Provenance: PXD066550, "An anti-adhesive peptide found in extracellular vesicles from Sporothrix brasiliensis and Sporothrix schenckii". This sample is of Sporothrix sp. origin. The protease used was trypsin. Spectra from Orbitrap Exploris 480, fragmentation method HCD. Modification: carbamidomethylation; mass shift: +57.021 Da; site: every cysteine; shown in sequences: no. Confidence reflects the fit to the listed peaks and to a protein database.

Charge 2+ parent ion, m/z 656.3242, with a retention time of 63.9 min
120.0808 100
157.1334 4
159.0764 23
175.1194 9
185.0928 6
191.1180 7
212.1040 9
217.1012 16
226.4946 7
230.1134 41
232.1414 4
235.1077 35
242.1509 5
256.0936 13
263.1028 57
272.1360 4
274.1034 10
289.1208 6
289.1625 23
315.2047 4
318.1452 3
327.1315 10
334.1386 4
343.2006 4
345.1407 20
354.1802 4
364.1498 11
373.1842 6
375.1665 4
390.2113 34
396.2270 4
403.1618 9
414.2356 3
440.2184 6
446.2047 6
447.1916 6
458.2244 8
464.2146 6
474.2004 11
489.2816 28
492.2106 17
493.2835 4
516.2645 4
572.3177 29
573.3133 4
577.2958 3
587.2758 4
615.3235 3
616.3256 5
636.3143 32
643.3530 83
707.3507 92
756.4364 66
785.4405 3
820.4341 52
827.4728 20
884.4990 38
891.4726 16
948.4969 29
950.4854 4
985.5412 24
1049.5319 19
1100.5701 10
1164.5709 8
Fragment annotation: 175.1194: y1+; 232.1414: y2+; 289.1625: y3+; 390.2113: y4+; 489.2816: y5+; 636.3143: y6+; 707.3507: y7+; 354.1802: y7++; 820.4341: y8+; 891.4726: y9+; 948.4969: y10+; 1049.5319: y11+; 1164.5709: y12+; 263.1028: b2+; 364.1498: b3+; 492.2106: b5+; 272.1360: y3-NH3+; 373.1842: y4-NH3+; 572.3177: y6-CH4SO+; 643.3530: y7-CH4SO+; 756.4364: y8-CH4SO+; 827.4728: y9-CH4SO+; 884.4990: y10-CH4SO+; 985.5412: y11-CH4SO+; 516.2645: y11-H2O++; 1100.5701: y12-CH4SO+; 403.1618: b4-H2O+; 474.2004: b5-H2O+; 235.1077: a2+; 464.2146: a5+; 159.0764: int TG; 212.1040: int TGA-H2O; 230.1134: int TGA; 242.1509: int GAL; 256.0936: int DTG-H2O; 274.1034: int DTG; 343.2006: int TGAL; 345.1407: int DTGA; 120.0808: immonium F
Ranking:
  FDTGALAM[Oxidation]VTGGR [0.99]
Formula: C55H90N16O19S
Calculated monoisotopic mass: 1310.6289 Da
Error: +3.8 ppm
Share of listed intensity explained: 88%
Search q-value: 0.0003
Order not fixed by the main ion series: none